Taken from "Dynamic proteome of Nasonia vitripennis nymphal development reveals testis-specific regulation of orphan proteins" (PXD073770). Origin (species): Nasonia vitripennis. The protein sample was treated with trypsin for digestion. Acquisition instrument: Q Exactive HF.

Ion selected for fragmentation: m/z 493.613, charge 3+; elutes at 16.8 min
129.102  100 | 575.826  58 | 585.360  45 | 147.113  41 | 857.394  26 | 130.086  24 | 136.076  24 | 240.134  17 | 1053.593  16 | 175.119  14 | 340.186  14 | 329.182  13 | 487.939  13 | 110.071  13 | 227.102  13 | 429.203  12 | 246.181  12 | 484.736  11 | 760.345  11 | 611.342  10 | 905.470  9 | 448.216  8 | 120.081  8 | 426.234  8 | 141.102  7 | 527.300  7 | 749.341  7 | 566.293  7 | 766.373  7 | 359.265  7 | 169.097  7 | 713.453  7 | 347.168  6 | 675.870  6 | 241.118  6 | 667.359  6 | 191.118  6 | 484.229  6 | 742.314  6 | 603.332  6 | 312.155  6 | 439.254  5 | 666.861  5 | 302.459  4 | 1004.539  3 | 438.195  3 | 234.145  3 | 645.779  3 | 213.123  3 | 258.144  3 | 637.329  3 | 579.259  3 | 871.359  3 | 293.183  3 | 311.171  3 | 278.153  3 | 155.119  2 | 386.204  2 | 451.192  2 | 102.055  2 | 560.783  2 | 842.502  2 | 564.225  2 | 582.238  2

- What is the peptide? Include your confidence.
    KEAPPNEKPEIVK	99%

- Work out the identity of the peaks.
  147.113 = y1, 246.181 = y2, 359.265 = y3, 585.360 = y5, 293.183 = y5²⁺, 713.453 = y6, 842.502 = y7, 1053.593 = y9, 527.300 = y9²⁺, 575.826 = y10²⁺, 611.342 = y11²⁺, 675.870 = y12²⁺, 258.144 = b2, 329.182 = b3, 426.234 = b4, 637.329 = b6, 766.373 = b7, 560.783 = b10²⁺, 666.861 = b12²⁺, 129.102 = y1-H2O, 130.086 = y1-NH3, 667.359 = y12-NH3²⁺, 240.134 = b2-H2O, 241.118 = b2-NH3, 311.171 = b3-H2O, 312.155 = b3-NH3, 749.341 = b7-NH3, 487.939 = prec-NH3³⁺, 141.102 = internal AP-CO, 169.097 = internal AP, 227.102 = internal PE, 340.186 = internal PEI, 438.195 = internal PPNE, 439.254 = internal PEIV, 566.293 = internal PPNEK, 102.055 = immonium E

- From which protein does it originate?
  40S ribosomal protein S15 (100113507, A0A7M7LL64), residues 67 to 79.

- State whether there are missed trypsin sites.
  Total missed: 1 (after K1).

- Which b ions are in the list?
  b2, b3, b4, b6, b7, b10 and b12.